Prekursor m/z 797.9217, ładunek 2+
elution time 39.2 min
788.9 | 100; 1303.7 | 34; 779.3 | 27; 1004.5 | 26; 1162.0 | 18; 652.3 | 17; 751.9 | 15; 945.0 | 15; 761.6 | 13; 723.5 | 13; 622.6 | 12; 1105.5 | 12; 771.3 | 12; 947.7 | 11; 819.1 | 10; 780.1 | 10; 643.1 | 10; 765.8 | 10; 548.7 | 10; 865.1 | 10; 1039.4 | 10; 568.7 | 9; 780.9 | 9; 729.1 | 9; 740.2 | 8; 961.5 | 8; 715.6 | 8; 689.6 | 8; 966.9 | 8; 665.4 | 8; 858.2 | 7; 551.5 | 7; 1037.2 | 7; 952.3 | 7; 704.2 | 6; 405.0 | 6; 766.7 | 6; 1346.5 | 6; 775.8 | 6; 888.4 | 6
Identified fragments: 947.7 y9 | 1004.5 y10 | 1105.5 y11 | 1303.7 y13 | 652.3 y13 2+ | 1346.5 b13-NH3 | 788.9 prec-H2O 2+
Hits: {"QYPTTGFAEIALAGR": "strong, 90%"}
Mods: none | Monoisotopic mass: 1593.8151 Da | Precursor mass error: +8.6 ppm | Share of listed intensity explained: 39% | Bonds covered: 4 of 14 | Protein: Probable GTP-binding protein EngB (engB, A0A2T5ILL3) | Residues: 17-31 | Species: Trichococcus patagoniensis | Measured neutral mass: 1593.829 Da

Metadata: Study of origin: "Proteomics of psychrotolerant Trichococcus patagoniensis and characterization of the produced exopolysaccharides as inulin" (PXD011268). The material is from Trichococcus patagoniensis. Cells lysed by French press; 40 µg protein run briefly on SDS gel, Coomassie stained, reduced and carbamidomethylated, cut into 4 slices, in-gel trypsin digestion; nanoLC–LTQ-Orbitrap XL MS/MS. The digest was prepared with trypsin. These are CID spectra. The fragment scans are low resolution (about ±0.5 m/z).